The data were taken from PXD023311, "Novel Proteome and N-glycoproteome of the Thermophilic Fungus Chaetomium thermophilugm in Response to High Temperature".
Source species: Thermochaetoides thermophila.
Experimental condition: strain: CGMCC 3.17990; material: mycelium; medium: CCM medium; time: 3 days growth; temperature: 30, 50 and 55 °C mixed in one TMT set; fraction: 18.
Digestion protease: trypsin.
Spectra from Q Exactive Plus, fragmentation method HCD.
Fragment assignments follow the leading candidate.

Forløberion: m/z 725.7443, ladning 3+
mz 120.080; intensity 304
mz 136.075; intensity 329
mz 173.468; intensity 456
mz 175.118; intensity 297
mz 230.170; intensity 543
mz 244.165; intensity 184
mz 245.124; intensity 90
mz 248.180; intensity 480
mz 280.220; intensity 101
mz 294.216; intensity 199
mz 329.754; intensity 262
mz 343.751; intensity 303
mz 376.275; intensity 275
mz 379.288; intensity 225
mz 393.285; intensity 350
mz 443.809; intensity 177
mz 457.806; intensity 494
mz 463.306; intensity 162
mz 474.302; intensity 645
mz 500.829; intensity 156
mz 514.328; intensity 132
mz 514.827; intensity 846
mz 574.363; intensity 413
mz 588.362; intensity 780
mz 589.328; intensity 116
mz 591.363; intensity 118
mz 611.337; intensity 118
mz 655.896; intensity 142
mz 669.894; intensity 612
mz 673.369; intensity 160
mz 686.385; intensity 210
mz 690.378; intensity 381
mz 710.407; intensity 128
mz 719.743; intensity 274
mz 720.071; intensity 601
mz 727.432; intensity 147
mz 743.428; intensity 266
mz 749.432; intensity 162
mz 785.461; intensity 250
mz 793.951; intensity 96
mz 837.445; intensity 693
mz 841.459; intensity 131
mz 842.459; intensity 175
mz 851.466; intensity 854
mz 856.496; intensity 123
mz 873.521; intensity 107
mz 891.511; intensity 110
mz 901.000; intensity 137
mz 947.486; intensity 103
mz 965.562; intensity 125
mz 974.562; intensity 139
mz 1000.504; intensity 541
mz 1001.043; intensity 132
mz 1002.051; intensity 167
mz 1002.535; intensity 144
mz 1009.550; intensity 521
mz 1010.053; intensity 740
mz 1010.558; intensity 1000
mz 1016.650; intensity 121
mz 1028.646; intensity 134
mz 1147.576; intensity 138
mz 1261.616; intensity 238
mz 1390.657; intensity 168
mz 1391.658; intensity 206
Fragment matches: 175.12 [y1 +R] | 474.30 [y4 +VIS] | 589.33 [y5 +D] | 690.38 [y6 +T] | 837.45 [y7 +F] | 1000.50 [y8 +Y] | 1147.58 [y9 +F] | 1261.62 [y10 +N] | 1390.66 [y11 +E] | 294.22 [b1 2+ +[+229.1629]-K[+229.1629]] | 343.75 [b2 2+ +V] | 393.29 [b3 2+ +V] | 457.81 [b4 2+ +E] | 1028.65 [b5 +N] | 514.83 [b5 2+] | 588.36 [b6 2+ +F] | 669.89 [b7 2+ +Y] | 743.43 [b8 2+ +F] | 793.95 [b9 2+ +T] | 851.47 [b10 2+ +D] | 901.00 [b11 2+ +V] | 245.12 [y2-NH3] | 842.46 [b10-H2O 2+] | 719.74 [prec-H2O 3+] | 720.07 [prec-NH3 3+] | 120.08 [Imm-F] | 136.08 [Imm-Y] | 230.17 [whole tag] | 1391.66 [y11 isotope]
Putative peptide: [+229.1629]-K[+229.1629]VVENFYFTDVISR [99%]
Mods: a TMT 6/10/11-plex tag on the N-terminus and a TMT 6/10/11-plex tag on K1; Molecular formula: C96[13C]8H161N21[15N]2O27; Calculated monoisotopic mass: 2174.2141 Da; Error: -1.4 ppm; Explained intensity: 57%; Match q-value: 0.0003; Organism: Chaetomium thermophilum; Precursor neutral mass: 2174.211 Da; Order not fixed by the main ion series: I12-S13